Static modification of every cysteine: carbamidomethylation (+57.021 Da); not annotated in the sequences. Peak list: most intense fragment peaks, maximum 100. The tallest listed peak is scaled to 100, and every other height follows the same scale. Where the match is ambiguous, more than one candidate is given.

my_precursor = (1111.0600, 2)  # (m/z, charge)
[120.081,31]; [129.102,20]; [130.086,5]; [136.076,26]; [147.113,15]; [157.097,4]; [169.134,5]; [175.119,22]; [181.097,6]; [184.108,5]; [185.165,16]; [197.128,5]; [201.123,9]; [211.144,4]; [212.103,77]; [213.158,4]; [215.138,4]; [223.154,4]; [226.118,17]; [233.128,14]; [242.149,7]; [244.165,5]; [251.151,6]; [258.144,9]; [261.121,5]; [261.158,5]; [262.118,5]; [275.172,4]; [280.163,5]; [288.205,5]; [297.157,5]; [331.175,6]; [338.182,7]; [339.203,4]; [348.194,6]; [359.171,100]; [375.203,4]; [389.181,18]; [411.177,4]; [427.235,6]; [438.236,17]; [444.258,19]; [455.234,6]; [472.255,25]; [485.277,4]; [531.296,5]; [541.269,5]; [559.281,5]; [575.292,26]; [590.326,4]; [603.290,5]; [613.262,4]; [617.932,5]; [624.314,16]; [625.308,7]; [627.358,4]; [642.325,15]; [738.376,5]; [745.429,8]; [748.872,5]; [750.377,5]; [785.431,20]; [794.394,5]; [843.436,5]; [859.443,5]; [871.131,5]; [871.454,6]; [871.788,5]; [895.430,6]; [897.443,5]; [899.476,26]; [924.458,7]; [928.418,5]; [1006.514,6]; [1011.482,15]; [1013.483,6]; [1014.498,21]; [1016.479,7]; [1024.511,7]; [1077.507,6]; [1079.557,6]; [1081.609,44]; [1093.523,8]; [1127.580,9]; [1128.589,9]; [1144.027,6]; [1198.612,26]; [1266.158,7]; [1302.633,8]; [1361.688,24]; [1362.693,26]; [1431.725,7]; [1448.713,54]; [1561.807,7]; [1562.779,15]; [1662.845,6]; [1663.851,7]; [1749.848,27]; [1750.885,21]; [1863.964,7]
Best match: PNFISTLSYAIDNPLHYQK (99%)
Mods: none
Calculated mass: 2220.1215 Da
Error: -7.2 ppm
Matched intensity: 62%
Backbone bonds with an ion: 16 of 18
Taxon: Homo sapiens
Precursor neutral mass: 2220.105 Da
Residues whose order the peaks leave open: P1-N2, P14-L15
What each peak is: imm. F at 120.081, y1-H2O+ at 129.102, y1-NH3+ at 130.086, imm. Y at 136.076, y1+ at 147.113, a2+ at 184.108, internal TL-H2O at 197.128, internal IS at 201.123, internal PL at 211.144, b2+ at 212.103, internal TL at 215.138, internal LH-CO at 223.154, internal LH at 251.151, y2-NH3+ at 258.144, internal FI at 261.158, internal NF at 262.118, y2+ at 275.172, a3+ at 331.175, internal FIS at 348.194, b3+ at 359.171, internal NFI at 375.203, y3+ at 438.236, a4+ at 444.258, b4-NH3+ at 455.234, b4+ at 472.255, b5-H2O+ at 541.269, b5+ at 559.281, y4+ at 575.292, b6-H2O+ at 642.325, y6+ at 785.431, b8-NH3+ at 843.436, y7+ at 899.476, y8+ at 1014.498, b10-NH3+ at 1077.507, y9+ at 1127.580, y9+ M+1 at 1128.589, y10+ at 1198.612, y11+ at 1361.688, y11+ M+1 at 1362.693, y12+ at 1448.713, y13+ at 1561.807, y14+ at 1662.845, y14+ M+1 at 1663.851, y15+ at 1749.848

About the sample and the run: The sample originates from Homo sapiens. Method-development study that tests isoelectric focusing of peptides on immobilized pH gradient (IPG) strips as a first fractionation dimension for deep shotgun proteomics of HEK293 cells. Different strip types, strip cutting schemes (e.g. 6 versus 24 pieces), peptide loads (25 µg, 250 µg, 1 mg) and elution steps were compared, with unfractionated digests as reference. Sample conditions: run type: fraction series; strain: HEK293; material: cells; dose: 250 µg peptide; fraction: 06. The protease here was trypsin. Frag. method: HCD.